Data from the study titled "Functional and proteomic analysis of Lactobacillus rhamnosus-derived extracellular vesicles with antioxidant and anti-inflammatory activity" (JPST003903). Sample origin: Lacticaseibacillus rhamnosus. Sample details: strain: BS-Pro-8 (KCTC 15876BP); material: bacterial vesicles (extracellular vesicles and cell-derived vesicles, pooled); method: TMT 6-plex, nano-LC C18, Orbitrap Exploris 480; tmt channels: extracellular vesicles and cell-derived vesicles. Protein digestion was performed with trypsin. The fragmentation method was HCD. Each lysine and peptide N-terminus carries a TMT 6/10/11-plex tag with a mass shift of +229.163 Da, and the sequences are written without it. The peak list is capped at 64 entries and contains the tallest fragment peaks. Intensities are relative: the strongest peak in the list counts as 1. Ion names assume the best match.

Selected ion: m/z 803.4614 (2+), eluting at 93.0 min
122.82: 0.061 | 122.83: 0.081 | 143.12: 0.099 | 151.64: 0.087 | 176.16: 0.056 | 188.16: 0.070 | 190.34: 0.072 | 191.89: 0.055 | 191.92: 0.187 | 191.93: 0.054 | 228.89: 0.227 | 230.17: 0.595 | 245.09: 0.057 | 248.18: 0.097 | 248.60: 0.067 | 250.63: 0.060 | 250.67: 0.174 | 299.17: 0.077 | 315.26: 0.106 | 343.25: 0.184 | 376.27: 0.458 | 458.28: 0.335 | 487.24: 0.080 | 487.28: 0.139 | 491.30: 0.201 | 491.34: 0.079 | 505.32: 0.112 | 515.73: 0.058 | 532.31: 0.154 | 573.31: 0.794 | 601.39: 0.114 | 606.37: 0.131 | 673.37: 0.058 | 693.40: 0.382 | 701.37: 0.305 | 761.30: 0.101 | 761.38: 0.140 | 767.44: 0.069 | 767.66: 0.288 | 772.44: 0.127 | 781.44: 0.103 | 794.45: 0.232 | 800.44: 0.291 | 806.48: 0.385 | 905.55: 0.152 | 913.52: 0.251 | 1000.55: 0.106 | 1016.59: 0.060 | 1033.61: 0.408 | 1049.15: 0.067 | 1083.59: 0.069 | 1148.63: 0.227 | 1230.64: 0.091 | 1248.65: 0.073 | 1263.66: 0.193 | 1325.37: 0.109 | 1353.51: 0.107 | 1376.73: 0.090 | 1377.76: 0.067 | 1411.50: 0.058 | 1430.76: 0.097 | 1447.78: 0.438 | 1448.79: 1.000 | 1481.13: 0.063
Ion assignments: 230.17 (intact tag), 315.26 (a1), 343.25 (b1), 376.27 (y1), 458.28 (b2), 505.32 (y2), 573.31 (b3), 606.37 (y3), 673.37 (a4), 693.40 (y4), 701.37 (b4), 772.44 (a5), 794.45 (precursor-H2O 2+), 800.44 (b5), 806.48 (y5), 905.55 (y6), 913.52 (b6), 1000.55 (b7), 1016.59 (y7-NH3), 1033.61 (y7), 1083.59 (b8-H2O), 1148.63 (y8), 1230.64 (b9), 1263.66 (y9)
Putative peptide: LDDQVLSTEK
Est. probability: 99%
Modified residues: only the fixed ones; Formula: C64[13C]8H122N14[15N]2O24; Monoisotopic mass: 1604.9027 Da; Precursor error: +3.5 ppm; Explained intensity: 53%; Backbone bonds with an ion: 9 of 9; Observed mass: 1604.908 Da